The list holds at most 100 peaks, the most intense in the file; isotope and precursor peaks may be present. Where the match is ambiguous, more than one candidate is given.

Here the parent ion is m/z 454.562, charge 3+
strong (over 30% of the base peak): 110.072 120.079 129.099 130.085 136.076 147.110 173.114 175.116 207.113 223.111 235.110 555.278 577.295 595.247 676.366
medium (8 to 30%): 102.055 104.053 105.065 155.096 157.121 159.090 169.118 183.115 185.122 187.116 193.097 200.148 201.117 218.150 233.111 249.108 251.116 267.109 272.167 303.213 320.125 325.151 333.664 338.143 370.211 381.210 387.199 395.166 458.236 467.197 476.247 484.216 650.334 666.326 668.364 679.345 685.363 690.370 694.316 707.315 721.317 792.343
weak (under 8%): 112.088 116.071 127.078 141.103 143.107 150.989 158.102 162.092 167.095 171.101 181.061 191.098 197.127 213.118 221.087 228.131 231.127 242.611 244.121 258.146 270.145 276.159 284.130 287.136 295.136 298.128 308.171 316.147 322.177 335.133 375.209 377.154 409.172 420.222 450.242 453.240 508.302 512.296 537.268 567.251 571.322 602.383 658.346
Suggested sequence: AEHEQVLSSYAK
Assignment confidence: 99%
Modified residues: none
Intensity explained: 32%
Cleavages seen: 8 of 11
Organism: Gallus gallus
Measured neutral mass: 1360.664 Da
Residues the ladder does not order: A1-H3
Matched peaks:
  102.06 imm(E)
  110.07 imm(H)
  130.09 y1-NH3
  136.08 imm(Y)
  147.11 y1
  218.15 y2
  298.13 b5^2
  338.14 b3
  375.21 y7-H2O^2
  381.21 y3
  395.17 int. HEQ
  409.17 int. SSYA
  450.24 y4-H2O
  467.20 b4
  537.27 y5-H2O
  555.28 y5
  567.25 a5
  595.25 b5
  668.36 y6
  694.32 b6

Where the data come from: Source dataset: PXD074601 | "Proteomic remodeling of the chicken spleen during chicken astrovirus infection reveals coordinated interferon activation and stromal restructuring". Species of origin: Gallus gallus. Spleen homogenized in SDS buffer, FASP digestion with trypsin/LysC after TCEP reduction and MMTS alkylation; nanoAcquity UPLC RP-18 160 min gradient, Q Exactive, data-dependent top-12 MS/MS, label-free quantification. Recorded for this sample: strain: specific-pathogen-free White Leghorn; material: spleen; time: 4 days post-infection. Proteins were cut into peptides with trypsin. The mass spectrometer used for acquisition was Q Exactive.